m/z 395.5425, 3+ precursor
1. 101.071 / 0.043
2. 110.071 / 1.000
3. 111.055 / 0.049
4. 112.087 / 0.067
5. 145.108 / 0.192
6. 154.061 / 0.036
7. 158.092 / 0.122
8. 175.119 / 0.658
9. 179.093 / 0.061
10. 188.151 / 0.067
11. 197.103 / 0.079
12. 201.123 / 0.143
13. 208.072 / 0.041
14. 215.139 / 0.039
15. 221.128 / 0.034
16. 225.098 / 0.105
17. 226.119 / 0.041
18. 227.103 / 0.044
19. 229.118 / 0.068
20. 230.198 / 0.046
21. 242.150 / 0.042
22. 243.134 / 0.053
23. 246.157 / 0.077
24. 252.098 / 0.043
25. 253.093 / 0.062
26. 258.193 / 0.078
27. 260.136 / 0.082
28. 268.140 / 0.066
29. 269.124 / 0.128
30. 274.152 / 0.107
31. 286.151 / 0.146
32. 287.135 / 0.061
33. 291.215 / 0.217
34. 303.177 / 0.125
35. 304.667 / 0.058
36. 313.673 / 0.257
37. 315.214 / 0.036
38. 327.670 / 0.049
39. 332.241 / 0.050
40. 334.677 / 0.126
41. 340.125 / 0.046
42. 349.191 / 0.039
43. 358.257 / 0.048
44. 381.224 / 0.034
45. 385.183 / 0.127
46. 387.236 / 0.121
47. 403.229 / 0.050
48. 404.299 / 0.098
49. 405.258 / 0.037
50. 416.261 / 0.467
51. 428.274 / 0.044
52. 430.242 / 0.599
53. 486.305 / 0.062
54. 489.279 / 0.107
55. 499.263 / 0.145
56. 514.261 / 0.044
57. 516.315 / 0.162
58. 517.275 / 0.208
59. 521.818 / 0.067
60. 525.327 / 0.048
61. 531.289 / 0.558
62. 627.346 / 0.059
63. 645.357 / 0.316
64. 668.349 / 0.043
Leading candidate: [iTRAQ4plex]-LGDSHDLQR (confidence 0.99)
Mods: an iTRAQ 4-plex tag on the N-terminus
Elemental formula: C46[13C]3H81N16[15N]O17
Share of listed intensity explained: 66%
Bond coverage: 8 of 8
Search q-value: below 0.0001
Protein's organism: Mus musculus
Stretches of unproven order: none
Peak annotations:
* 175.119 = y1
* 303.177 = y2
* 416.261 = y3
* 531.289 = y4
* 668.349 = y5
* 334.677 = y5++
* 258.193 = b1
* 315.214 = b2
* 430.242 = b3
* 517.275 = b4
* 327.670 = b5++
* 385.183 = b6++
* 158.092 = y1-NH3
* 286.151 = y2-NH3
* 514.261 = y4-NH3
* 499.263 = b4-H2O
* 230.198 = a1
* 489.279 = a4
* 197.103 = SH-CO internal
* 201.123 = DL-CO internal
* 225.098 = SH internal
* 229.118 = DL internal
* 242.150 = LQ internal
* 253.093 = HD internal
* 340.125 = DSH internal
* 101.071 = imm(Q)
* 110.071 = imm(H)
* 112.087 = imm(R-NH3)
* 145.108 = cleaved tag

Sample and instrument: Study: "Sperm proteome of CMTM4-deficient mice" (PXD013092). The sample material stems from Mus musculus. Experimental condition: material: sperm; itraq mix: Cmtm4 knockout and wild type. Peptides were produced with trypsin as the protease. The instrument used was Q Exactive.